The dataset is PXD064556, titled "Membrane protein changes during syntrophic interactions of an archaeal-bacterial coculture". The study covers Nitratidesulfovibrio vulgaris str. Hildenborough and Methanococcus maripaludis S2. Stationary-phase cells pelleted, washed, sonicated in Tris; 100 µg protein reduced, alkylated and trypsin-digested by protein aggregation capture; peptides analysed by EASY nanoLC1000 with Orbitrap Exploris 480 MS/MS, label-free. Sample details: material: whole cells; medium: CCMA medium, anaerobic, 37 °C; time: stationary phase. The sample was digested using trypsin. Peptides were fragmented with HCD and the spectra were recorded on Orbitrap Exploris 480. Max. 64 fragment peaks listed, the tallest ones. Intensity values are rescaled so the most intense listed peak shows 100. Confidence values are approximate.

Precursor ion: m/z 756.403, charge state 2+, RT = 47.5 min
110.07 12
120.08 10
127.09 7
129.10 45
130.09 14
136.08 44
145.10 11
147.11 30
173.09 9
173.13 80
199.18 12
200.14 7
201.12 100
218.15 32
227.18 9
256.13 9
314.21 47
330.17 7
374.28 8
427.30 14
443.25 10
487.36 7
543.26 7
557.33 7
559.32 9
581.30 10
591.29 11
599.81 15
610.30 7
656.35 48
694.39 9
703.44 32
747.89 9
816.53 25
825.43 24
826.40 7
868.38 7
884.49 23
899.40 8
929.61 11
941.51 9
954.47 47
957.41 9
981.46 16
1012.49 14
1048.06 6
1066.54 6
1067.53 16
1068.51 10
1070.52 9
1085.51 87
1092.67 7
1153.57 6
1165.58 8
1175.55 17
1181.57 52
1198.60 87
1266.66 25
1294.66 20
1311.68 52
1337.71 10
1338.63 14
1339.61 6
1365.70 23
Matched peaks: no assignments
Call: no confident match